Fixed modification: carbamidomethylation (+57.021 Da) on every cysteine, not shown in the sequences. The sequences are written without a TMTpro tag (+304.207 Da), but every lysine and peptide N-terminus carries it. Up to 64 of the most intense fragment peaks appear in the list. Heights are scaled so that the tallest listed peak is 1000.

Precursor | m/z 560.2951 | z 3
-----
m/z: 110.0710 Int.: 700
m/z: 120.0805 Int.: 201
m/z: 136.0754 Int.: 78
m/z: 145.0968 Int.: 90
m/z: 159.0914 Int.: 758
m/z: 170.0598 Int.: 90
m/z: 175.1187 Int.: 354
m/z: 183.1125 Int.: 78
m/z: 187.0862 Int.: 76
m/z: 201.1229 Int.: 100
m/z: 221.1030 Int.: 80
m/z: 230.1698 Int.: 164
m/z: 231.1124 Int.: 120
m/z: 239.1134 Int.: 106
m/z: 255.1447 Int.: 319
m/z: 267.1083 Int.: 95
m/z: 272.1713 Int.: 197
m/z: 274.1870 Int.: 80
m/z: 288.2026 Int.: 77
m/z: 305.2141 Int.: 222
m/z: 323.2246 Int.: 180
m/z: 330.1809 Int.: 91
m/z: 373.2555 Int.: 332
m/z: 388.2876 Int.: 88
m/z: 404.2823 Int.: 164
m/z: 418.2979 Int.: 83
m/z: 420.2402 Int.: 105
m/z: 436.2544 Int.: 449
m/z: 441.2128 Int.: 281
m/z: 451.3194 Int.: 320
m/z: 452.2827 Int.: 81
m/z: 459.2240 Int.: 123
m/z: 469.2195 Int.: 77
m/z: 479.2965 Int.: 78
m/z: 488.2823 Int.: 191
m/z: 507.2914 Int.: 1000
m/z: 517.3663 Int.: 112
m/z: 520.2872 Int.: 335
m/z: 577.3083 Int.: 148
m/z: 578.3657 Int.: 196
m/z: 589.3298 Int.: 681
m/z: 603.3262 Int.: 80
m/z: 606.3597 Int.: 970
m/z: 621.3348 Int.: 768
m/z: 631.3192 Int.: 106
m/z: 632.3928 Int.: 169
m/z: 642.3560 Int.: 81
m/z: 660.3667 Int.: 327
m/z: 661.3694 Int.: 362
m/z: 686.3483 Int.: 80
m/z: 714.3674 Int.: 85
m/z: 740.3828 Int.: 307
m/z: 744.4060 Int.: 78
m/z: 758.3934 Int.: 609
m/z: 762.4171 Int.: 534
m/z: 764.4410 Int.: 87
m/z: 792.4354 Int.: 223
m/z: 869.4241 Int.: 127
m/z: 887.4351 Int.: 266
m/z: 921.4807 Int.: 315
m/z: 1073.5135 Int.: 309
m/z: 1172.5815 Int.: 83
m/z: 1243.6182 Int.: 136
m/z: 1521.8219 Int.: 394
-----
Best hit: MAVWEHTFTPR (prob. 99%)
Mods: only the fixed ones
Molecular formula: C71[13C]7H116N18[15N]2O19S
Calculated monoisotopic mass: 1677.8622 Da
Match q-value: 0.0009
Source protein: Nck-associated protein 1 (Nckap1, P28660)
Position in protein: 695-705
Measured neutral mass: 1677.863 Da
Annotation:
Imm-H: 110.07
Imm-F: 120.08
Imm-W: 159.09
y1: 175.12
internal HT-18: 221.10
internal HT: 239.11
y2-17: 255.14
internal EH: 267.11
y2: 272.17
tag ion: 305.21
b1: 436.25
a2: 479.30
b2: 507.29
y4: 520.29
a3: 578.37
y5-18: 603.33
b3: 606.36
y5: 621.33
y6-18: 740.38
y6: 758.39
a4: 764.44
b4: 792.44
y7-18: 869.42
y7: 887.44
b5: 921.48
y8: 1073.51
y9: 1172.58
y10: 1243.62

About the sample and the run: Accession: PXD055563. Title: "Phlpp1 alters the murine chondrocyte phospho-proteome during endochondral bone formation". The sample was obtained from Mus musculus. Recorded for this sample: material: chondrocytes; extract: total protein (unenriched); fraction: 01. Digest: trypsin. Instrument used: Orbitrap Fusion Lumos.